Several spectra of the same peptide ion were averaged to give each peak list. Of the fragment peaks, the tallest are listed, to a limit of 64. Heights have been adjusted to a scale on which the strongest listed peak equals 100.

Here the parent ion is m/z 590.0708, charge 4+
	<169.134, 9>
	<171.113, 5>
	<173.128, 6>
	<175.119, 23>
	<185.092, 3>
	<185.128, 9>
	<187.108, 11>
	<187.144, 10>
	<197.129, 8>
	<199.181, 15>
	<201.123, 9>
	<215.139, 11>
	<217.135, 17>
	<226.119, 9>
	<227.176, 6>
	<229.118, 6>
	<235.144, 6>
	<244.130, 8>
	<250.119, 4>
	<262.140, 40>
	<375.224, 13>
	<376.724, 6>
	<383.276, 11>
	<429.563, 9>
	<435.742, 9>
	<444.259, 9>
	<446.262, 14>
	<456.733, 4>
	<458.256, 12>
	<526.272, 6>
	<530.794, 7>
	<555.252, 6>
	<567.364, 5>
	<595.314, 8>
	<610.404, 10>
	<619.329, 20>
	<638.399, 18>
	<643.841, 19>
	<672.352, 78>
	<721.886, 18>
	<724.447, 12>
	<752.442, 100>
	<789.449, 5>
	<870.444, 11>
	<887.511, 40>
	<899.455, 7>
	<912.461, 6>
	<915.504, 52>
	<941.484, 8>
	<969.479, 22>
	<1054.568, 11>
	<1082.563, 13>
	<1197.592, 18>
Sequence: IIRPSANYVGPEDRPFVALDK [near certain, 99%]
Mods: none | Elemental formula: C107H169N29O31 | Bond coverage: 14 of 20 | From protein: 2-methylcitrate synthase (prpC, P31660) | Protein positions: 367-387 | Species: Escherichia coli
Explained peaks:
	<169.134, 9> (?)
	<171.113, 5> (VA internal)
	<173.128, 6> (?)
	<175.119, 23> (?)
	<185.092, 3> (PS internal)
	<185.128, 9> (AL internal)
	<187.108, 11> (?)
	<187.144, 10> (?)
	<197.129, 8> (?)
	<199.181, 15> (a(2))
	<201.123, 9> (LD-CO internal)
	<215.139, 11> (?)
	<217.135, 17> (?)
	<226.119, 9> (?)
	<227.176, 6> (b(2))
	<229.118, 6> (LD internal)
	<235.144, 6> (?)
	<244.130, 8> (y(2)-H2O)
	<250.119, 4> (?)
	<262.140, 40> (y(2))
	<375.224, 13> (y(3))
	<376.724, 6> (b(7)++)
	<383.276, 11> (b(3))
	<429.563, 9> (y(11)+++)
	<435.742, 9> (?)
	<444.259, 9> (?)
	<446.262, 14> (y(4))
	<456.733, 4> (?)
	<458.256, 12> (b(8)++)
	<526.272, 6> (?)
	<530.794, 7> (y(9)++)
	<555.252, 6> (?)
	<567.364, 5> (b(5))
	<595.314, 8> (y(10)++)
	<610.404, 10> (a(6))
	<619.329, 20> (?)
	<638.399, 18> (b(6))
	<643.841, 19> (y(11)++)
	<672.352, 78> (y(12)++)
	<721.886, 18> (y(13)++)
	<724.447, 12> (a(7))
	<752.442, 100> (b(7))
	<789.449, 5> (y(7))
	<870.444, 11> (?)
	<887.511, 40> (a(8))
	<899.455, 7> (?)
	<912.461, 6> (?)
	<915.504, 52> (b(8))
	<941.484, 8> (?)
	<969.479, 22> (?)
	<1054.568, 11> (b(10)-NH3)
	<1082.563, 13> (?)
	<1197.592, 18> (?)

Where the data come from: Sample origin: Escherichia coli. Fragmentation was carried out by HCD.